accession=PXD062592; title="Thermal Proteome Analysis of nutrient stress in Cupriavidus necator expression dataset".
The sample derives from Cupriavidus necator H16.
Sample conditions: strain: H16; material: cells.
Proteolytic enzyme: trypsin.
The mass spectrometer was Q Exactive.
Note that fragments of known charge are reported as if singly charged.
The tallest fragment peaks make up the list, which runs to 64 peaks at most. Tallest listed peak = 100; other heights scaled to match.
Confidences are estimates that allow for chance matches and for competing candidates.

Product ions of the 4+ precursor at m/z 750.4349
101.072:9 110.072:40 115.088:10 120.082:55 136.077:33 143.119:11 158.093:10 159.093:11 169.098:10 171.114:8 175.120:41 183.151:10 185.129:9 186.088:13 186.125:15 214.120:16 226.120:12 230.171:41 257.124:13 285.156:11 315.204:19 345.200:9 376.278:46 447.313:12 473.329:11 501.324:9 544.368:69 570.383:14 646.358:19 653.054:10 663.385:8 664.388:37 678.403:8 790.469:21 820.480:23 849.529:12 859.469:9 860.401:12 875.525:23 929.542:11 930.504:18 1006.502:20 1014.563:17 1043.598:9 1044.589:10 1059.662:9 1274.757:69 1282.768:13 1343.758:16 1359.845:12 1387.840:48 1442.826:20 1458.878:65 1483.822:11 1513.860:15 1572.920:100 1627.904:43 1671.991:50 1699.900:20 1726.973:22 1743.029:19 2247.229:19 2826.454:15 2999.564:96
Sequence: DFK[+229.1629]PITNLANVANVIAVNPSFPAK[+229.1629] - 90%
Mods: a TMT 6/10/11-plex tag on K3 and a TMT 6/10/11-plex tag on K24
Calculated mass: 2997.7057 Da
Share of listed intensity explained: 25%
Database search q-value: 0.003
Organism: Cupriavidus necator
Precursor neutral mass: 2997.710 Da
Peaks accounted for: 544.368 = y3; 120.082 = imm. F; 376.278 = y1; 1627.904 = b13; 230.171 = intact tag; 875.525 = y6; 1726.973 = b14; 1442.826 = b11; 1343.758 = b10; 1513.860 = b12; 447.313 = y2; 285.156 = internal-ANV